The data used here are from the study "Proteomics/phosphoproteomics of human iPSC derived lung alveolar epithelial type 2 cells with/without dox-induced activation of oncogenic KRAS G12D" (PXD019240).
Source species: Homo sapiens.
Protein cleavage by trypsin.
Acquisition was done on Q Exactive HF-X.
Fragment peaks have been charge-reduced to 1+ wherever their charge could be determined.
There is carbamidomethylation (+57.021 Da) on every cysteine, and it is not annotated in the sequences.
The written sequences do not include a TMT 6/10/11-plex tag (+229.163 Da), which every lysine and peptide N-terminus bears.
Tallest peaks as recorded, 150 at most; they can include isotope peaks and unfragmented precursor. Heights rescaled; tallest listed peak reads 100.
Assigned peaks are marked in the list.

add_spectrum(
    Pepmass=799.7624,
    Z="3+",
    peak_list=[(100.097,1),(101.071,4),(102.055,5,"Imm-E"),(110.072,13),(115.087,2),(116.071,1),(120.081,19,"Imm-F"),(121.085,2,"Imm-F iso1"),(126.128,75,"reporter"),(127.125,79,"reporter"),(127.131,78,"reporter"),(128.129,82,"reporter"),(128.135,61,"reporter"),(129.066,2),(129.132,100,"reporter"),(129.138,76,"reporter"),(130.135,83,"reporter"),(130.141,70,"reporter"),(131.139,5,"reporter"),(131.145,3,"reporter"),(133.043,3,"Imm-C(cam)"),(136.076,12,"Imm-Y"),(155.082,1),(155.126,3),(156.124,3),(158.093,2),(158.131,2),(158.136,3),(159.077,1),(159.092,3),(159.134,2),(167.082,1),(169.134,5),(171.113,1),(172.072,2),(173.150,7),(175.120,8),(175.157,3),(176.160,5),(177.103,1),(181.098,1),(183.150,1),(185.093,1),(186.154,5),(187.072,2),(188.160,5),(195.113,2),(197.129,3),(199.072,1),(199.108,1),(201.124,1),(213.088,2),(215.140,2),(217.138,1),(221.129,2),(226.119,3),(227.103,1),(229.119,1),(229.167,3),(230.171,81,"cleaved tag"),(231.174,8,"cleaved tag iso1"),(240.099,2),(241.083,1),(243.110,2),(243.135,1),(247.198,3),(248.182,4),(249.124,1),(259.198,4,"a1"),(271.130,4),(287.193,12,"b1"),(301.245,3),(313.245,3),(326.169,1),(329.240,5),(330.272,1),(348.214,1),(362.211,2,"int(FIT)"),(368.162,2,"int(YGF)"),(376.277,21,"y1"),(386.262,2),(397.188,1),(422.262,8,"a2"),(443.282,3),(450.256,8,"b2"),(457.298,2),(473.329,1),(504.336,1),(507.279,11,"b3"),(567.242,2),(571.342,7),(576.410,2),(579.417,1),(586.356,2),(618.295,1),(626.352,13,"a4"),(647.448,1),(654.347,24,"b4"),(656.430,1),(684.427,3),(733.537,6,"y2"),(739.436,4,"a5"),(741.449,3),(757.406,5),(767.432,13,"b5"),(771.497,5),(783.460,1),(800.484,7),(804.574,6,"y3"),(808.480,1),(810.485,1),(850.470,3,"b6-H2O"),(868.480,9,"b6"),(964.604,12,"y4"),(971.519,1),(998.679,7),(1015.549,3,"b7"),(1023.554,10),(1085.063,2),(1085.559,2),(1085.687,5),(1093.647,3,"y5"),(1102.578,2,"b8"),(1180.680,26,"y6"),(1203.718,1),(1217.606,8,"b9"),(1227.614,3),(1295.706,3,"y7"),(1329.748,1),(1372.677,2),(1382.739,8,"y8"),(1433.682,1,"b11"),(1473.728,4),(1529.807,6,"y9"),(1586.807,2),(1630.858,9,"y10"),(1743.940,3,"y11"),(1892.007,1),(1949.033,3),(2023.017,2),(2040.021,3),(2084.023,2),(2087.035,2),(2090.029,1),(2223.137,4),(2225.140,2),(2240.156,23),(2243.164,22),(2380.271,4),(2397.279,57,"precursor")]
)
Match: GYGFITFSDSECAKK
Match confidence: confident, 99%
Other contenders: none
Modified residues: only the fixed ones; Precursor error: -0.0 ppm; Explained intensity: 78%; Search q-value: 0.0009; Species: Homo sapiens